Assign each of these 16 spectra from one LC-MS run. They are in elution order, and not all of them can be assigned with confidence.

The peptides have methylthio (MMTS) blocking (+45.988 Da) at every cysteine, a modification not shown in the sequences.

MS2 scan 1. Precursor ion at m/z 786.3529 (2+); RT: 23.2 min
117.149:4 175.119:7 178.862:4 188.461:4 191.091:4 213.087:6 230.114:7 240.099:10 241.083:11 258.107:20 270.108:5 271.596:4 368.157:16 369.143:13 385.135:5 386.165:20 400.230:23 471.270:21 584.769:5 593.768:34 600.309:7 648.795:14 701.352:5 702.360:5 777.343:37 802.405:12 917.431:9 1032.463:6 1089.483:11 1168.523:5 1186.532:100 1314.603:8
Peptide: QEQPGDDTTEAPQR
P(correct): 0.99
Precursor error: +3.4 ppm
Measured neutral mass: 1570.691 Da
Explained peaks: {"1186.532": "y11+", "777.343": "prec-H2O++", "593.768": "y11++", "400.230": "y3+", "471.270": "y4+", "258.107": "b2+", "386.165": "b3+", "368.157": "b3-H2O+", "648.795": "y12-H2O++", "369.143": "b3-NH3+", "802.405": "y7+", "241.083": "b2-NH3+", "1089.483": "y10+", "240.099": "b2-H2O+", "917.431": "y8+", "1314.603": "y12+", "230.114": "a2+", "600.309": "y5+", "175.119": "y1+", "1032.463": "y9+", "584.769": "y11-H2O++", "1168.523": "y11-H2O+", "385.135": "int. PGDD", "701.352": "y6+", "270.108": "int. PGD"}

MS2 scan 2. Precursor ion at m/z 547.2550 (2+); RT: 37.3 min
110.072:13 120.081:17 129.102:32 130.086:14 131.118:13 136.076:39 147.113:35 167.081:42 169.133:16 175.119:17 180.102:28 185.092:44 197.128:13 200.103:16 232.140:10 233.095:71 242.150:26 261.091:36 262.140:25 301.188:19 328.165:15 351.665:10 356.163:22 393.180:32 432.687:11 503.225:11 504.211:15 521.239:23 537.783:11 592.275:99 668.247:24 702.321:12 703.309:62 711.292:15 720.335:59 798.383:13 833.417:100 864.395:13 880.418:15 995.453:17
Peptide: EMLQAQMDK
P(correct): 0.99
Precursor error: +1.0 ppm
Measured neutral mass: 1092.495 Da
Explained peaks: {"833.417": "y7+", "592.275": "y5+", "233.095": "a2+", "703.309": "y6-NH3+", "720.335": "y6+", "261.091": "b2+", "147.113": "y1+", "129.102": "y1-H2O+", "393.180": "y3+", "242.150": "int. LQ", "262.140": "y2+", "521.239": "y4+", "356.163": "b3-H2O+", "200.103": "int. QA", "504.211": "y4-NH3+", "130.086": "y1-NH3+", "702.321": "y6-H2O+", "503.225": "y4-H2O+", "351.665": "y6-H2O++"}

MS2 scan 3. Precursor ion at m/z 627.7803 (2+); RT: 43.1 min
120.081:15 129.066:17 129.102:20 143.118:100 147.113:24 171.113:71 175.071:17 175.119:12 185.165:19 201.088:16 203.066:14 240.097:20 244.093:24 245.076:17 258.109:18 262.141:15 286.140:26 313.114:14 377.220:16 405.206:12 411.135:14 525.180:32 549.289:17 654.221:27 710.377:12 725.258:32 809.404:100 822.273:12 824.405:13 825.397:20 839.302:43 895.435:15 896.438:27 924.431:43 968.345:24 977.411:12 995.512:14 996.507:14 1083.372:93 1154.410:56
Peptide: DSQDPYSSLDK
P(correct): 0.99
Precursor error: +3.9 ppm
Organism: Rattus norvegicus
Measured neutral mass: 1253.546 Da
Explained peaks: {"809.404": "y7+", "924.431": "y8+", "147.113": "y1+", "129.102": "y1-H2O+", "549.289": "y5+", "175.071": "a2+", "262.141": "y2+", "313.114": "b3-H2O+", "203.066": "b2+", "405.206": "y7++"}

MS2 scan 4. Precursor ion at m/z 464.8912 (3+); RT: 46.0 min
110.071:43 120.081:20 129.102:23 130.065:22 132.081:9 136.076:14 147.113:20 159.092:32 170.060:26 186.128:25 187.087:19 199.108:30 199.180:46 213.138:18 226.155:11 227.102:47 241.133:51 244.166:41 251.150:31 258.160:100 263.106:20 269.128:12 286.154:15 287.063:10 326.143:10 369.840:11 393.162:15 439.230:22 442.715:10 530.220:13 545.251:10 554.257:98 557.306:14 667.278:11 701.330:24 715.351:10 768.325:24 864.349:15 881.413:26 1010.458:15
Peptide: WVPEITHHCPK
P(correct): 0.99
Precursor error: +2.8 ppm
Organism: Rattus norvegicus
Measured neutral mass: 1391.652 Da
Explained peaks: {"258.160": "a2+", "554.257": "y9++", "227.102": "int. PE", "110.071": "immonium H", "244.166": "y2+", "159.092": "immonium W", "199.108": "int. PE-CO", "881.413": "y7+", "768.325": "y6+", "129.102": "y1-H2O+", "147.113": "y1+", "393.162": "y3+", "1010.458": "y8+", "286.154": "b2+", "530.220": "y4+", "667.278": "y5+", "369.840": "y9+++", "226.155": "y2-H2O+", "545.251": "y9-H2O++", "715.351": "int. PEITHH", "287.063": "int. HC"}

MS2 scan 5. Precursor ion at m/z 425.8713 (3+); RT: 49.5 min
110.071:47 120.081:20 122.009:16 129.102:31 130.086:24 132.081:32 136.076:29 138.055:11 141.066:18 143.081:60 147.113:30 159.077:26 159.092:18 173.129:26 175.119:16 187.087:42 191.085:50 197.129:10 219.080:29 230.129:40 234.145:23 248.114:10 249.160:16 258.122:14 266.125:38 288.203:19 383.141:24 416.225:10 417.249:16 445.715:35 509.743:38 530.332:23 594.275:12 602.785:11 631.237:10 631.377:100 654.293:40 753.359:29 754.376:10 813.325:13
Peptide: AWGAHVTAVCSK
P(correct): 0.99
Precursor error: +1.6 ppm
Organism: Rattus norvegicus
Measured neutral mass: 1274.592 Da
Explained peaks: {"110.071": "immonium H", "654.293": "y6+", "230.129": "a2+", "509.743": "y10++", "266.125": "int. GAH", "445.715": "y8++", "129.102": "y1-H2O+", "147.113": "y1+", "753.359": "y7+", "383.141": "y3+", "130.086": "y1-NH3+", "234.145": "y2+", "159.092": "immonium W", "258.122": "b2+", "594.275": "y11-NH3++", "602.785": "y11++"}

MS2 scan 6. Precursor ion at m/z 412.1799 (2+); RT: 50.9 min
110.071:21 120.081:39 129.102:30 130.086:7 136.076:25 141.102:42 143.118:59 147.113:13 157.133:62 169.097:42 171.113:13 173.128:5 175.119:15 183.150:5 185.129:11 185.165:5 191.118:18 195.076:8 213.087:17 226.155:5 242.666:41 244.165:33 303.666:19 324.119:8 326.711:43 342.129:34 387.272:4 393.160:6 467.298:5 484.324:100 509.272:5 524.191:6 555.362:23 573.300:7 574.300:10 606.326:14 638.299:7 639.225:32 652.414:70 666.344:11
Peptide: AIDMCPK
P(correct): 0.95
Precursor error: +1.8 ppm
Organism: Rattus norvegicus
Measured neutral mass: 822.345 Da
Explained peaks: {"157.133": "a2+", "244.165": "y2+", "639.225": "y5+", "129.102": "y1-H2O+", "147.113": "y1+", "185.129": "b2+", "130.086": "y1-NH3+", "393.160": "y3+", "226.155": "y2-H2O+"}

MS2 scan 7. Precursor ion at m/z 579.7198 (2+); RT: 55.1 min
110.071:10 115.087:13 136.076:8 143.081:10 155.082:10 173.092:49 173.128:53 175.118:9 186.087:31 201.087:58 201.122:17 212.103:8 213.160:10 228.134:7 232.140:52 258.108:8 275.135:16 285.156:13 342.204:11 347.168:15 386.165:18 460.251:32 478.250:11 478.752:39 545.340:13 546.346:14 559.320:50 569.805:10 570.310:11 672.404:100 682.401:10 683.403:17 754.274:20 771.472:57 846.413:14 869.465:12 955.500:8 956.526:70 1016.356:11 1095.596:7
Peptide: AACICAEEEK
P(correct): 0.60
Measured neutral mass: 1157.425 Da
Explained peaks: {"754.274": "y6+", "115.087": "a2+", "1016.356": "y8+", "143.081": "b2+"}

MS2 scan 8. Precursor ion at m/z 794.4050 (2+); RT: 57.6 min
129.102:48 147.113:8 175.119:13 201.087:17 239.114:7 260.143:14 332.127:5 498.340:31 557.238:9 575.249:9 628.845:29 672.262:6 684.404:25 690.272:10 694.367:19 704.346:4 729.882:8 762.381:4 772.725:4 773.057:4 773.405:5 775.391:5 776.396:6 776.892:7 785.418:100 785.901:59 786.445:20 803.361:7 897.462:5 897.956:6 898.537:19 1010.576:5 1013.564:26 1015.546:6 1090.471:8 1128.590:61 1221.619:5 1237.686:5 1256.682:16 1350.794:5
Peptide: EAMKDDITGEPLIR
P(correct): 0.99
Precursor error: -1.2 ppm
Organism: Rattus norvegicus
Measured neutral mass: 1586.795 Da
Explained peaks: {"1128.590": "y10+", "498.340": "y4+", "628.845": "y11++", "1013.564": "y9+", "684.404": "y6+", "694.367": "y12++", "898.537": "y8+", "201.087": "b2+", "1256.682": "y11+", "260.143": "int. MK", "175.119": "y1+", "690.272": "b6+", "575.249": "b5+", "557.238": "b5-H2O+", "729.882": "y13++", "1090.471": "b10+", "803.361": "b7+", "672.262": "b6-H2O+", "332.127": "b3+"}

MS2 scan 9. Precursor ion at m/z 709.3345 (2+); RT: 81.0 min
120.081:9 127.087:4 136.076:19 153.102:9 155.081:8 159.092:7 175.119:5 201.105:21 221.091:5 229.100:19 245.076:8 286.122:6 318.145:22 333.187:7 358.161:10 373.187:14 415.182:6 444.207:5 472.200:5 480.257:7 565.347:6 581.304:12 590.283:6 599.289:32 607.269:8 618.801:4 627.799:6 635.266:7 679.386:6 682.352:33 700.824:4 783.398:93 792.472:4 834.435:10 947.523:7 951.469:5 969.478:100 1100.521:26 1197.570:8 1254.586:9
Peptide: YGPMWTTTFGTR
P(correct): 0.99
Precursor error: +3.4 ppm
Organism: Rattus norvegicus
Measured neutral mass: 1416.654 Da
Explained peaks: {"969.478": "y8+", "783.398": "y7+", "682.352": "y6+", "599.289": "y10++", "1100.521": "y9+", "318.145": "b3+", "201.105": "int. PM-CO", "229.100": "int. PM", "136.076": "immonium Y", "581.304": "y5+", "120.081": "immonium F", "1254.586": "y11+", "607.269": "a5+", "155.081": "int. GP", "1197.570": "y10+", "480.257": "y4+", "159.092": "immonium W", "333.187": "y3+", "635.266": "b5+", "590.283": "y10-H2O++", "627.799": "y11++", "286.122": "int. GPM", "415.182": "int. PMW", "175.119": "y1+", "472.200": "int. GPMW", "221.091": "b2+", "951.469": "y8-H2O+", "700.824": "prec-NH3++", "618.801": "y11-H2O++", "127.087": "int. GP-CO"}

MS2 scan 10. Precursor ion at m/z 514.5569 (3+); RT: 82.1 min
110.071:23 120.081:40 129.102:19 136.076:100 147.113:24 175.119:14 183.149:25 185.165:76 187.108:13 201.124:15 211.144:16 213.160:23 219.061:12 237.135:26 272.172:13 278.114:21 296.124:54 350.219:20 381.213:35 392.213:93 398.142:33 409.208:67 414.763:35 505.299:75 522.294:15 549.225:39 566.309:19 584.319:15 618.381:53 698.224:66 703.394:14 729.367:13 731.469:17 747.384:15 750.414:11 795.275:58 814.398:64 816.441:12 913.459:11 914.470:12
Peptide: VHLFSYPCCQPR
P(correct): 0.99
Precursor error: +2.7 ppm
Organism: Rattus norvegicus
Measured neutral mass: 1540.649 Da
Explained peaks: {"136.076": "immonium Y", "698.224": "y5+", "795.275": "y6+", "120.081": "immonium F", "549.225": "y4+", "398.142": "y6++", "237.135": "b2+", "110.071": "immonium H", "350.219": "b3+", "566.309": "b5-H2O+", "584.319": "b5+", "747.384": "b6+", "175.119": "y1+", "272.172": "y2+", "729.367": "b6-H2O+"}

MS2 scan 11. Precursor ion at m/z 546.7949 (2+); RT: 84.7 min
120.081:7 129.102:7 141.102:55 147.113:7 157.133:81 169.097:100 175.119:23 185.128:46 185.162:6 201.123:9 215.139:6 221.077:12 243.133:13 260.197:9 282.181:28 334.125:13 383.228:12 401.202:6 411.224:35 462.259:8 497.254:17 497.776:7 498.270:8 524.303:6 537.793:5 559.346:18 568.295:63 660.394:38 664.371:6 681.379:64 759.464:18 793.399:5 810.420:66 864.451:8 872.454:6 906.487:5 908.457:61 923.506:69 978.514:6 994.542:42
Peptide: ALCVTGLELK
P(correct): 0.99
Precursor error: +3.1 ppm
Organism: Rattus norvegicus
Measured neutral mass: 1091.575 Da
Explained peaks: {"157.133": "a2+", "908.457": "y8+", "185.128": "b2+", "660.394": "y6+", "759.464": "y7+", "559.346": "y5+", "334.125": "b3+", "260.197": "y2+", "147.113": "y1+", "129.102": "y1-H2O+", "401.202": "int. TGLE", "537.793": "prec-H2O++"}

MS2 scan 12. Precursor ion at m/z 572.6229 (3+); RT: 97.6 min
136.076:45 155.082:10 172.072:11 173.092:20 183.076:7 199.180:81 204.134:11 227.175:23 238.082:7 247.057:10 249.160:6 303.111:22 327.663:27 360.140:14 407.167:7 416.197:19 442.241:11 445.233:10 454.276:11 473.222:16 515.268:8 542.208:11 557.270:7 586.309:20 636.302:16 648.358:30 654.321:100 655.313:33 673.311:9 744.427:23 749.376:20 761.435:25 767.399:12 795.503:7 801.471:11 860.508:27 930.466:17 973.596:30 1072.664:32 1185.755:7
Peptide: EAPCILIYIPDGHTK
P(correct): 0.90
Precursor error: +2.7 ppm
Measured neutral mass: 1714.847 Da
Explained peaks: {"654.321": "y6+", "136.076": "immonium Y", "327.663": "y6++", "173.092": "a2+", "586.309": "int. PCILI", "749.376": "y13-H2O++", "930.466": "y8+", "636.302": "y6-H2O+", "473.222": "int. PCIL", "360.140": "int. PCI", "767.399": "y7+", "442.241": "y4+", "542.208": "b5-H2O+", "673.311": "b6+", "407.167": "int. PDGH", "557.270": "y5+", "183.076": "b2-H2O+"}

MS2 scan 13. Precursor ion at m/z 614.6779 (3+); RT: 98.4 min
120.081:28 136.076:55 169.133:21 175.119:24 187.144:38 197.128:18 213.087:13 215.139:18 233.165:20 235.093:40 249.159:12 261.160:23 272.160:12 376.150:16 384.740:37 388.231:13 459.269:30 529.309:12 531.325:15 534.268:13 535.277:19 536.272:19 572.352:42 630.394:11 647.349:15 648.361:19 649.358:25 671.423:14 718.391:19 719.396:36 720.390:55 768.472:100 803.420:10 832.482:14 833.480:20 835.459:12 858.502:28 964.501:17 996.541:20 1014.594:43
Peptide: LFVSEGSPGSLPVLAAAAR
P(correct): 0.90
Precursor error: +3.9 ppm
Organism: Rattus norvegicus
Measured neutral mass: 1841.012 Da
Explained peaks: {"768.472": "y8+", "572.352": "y6+", "384.740": "y8++", "459.269": "y5+", "120.081": "immonium F", "175.119": "y1+", "261.160": "b2+", "233.165": "a2+", "671.423": "y7+", "388.231": "y4+"}
Probably mixed in: TLGVDLVALATR/2 at m/z 614.87, with b2+ 215.139, b3+ 272.160, y5+ 531.325, y6+ 630.394, y8+ 858.502, y10+ 1014.594

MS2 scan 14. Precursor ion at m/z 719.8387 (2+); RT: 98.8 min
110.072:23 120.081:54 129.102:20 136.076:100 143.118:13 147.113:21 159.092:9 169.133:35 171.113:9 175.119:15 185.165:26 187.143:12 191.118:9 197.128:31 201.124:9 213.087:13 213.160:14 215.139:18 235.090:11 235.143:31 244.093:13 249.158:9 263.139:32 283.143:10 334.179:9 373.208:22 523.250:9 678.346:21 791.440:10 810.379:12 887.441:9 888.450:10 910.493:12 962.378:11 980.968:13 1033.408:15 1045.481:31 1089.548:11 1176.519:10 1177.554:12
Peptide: VYMPCLYVYNK
P(correct): 0.90
Precursor error: +9.3 ppm
Organism: Rattus norvegicus
Measured neutral mass: 1437.663 Da
Explained peaks: {"136.076": "immonium Y", "263.139": "b2+", "235.143": "a2+", "1045.481": "y8+", "147.113": "y1+", "129.102": "y1-H2O+", "1176.519": "y9+", "523.250": "y8++"}

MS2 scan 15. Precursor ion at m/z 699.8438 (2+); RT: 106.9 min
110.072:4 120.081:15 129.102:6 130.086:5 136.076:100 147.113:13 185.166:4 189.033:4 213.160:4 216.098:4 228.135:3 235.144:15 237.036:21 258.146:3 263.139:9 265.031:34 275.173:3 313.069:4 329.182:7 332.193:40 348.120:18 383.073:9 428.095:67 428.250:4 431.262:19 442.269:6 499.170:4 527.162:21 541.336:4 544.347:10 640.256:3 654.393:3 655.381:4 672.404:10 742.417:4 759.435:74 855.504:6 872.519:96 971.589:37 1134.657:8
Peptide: DCYVLSQLVGQK
P(correct): 0.99
Precursor error: +3.4 ppm
Organism: Rattus norvegicus
Measured neutral mass: 1397.673 Da
Explained peaks: {"136.076": "immonium Y", "872.519": "y8+", "759.435": "y7+", "428.095": "b3+", "332.193": "y3+", "971.589": "y9+", "265.031": "b2+", "527.162": "b4+", "237.036": "a2+", "431.262": "y4+", "235.144": "int. YV-CO", "147.113": "y1+", "544.347": "y5+", "672.404": "y6+", "263.139": "int. YV", "1134.657": "y10+", "329.182": "int. LSQ", "442.269": "int. LSQL", "129.102": "y1-H2O+", "130.086": "y1-NH3+", "655.381": "y6-NH3+", "213.160": "int. VL", "185.166": "int. VL-CO", "499.170": "a4+", "313.069": "int. CY", "428.250": "y8-NH3++", "216.098": "int. SQ", "258.146": "y2-NH3+", "275.173": "y2+"}

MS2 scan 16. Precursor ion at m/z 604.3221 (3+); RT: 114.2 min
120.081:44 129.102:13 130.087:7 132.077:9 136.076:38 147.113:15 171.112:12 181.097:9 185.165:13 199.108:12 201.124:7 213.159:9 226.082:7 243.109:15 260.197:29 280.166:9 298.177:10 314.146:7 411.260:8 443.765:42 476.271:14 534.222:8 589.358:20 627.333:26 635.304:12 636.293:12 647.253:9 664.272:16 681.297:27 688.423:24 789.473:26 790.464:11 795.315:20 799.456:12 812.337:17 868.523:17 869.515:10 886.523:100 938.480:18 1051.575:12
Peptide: NQAGYFMLPTVITDIK
P(correct): 0.99
Precursor error: +6.0 ppm
Organism: Rattus norvegicus
Measured neutral mass: 1809.944 Da
Explained peaks: {"886.523": "y8+", "120.081": "immonium F", "443.765": "y8++", "136.076": "immonium Y", "260.197": "y2+", "681.297": "b6+", "627.333": "int. PTVITD", "789.473": "y7+", "688.423": "y6+", "589.358": "y5+", "795.315": "b7-NH3+", "812.337": "b7+", "664.272": "b6-NH3+", "147.113": "y1+", "243.109": "b2+", "476.271": "y4+", "185.165": "int. VI-CO", "129.102": "y1-H2O+", "199.108": "int. PT", "171.112": "int. PT-CO", "298.177": "int. PTV", "181.097": "int. PT-H2O", "280.166": "int. PTV-H2O", "213.159": "int. VI", "411.260": "int. LPTV", "130.087": "y1-NH3+", "201.124": "int. TV", "226.082": "b2-NH3+", "314.146": "b3+"}

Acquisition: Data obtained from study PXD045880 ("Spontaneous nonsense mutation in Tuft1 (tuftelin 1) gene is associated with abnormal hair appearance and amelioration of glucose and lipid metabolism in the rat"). Sample organism: Rattus norvegicus. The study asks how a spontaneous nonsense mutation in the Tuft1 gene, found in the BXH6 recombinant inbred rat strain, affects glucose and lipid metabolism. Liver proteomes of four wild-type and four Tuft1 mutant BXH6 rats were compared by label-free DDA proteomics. Liver powder solubilised in 1% SDS, reduced with TCEP, alkylated with MMTS, SP4 cleanup, Lys-C/trypsin digestion, C18 desalting; 50 cm C18 nanoLC, 120 min gradient, Orbitrap Exploris 480 DDA with FAIMS (-40/-60 V). The digestion used trypsin. Precursors were fragmented using HCD; instrument: Orbitrap Exploris 480.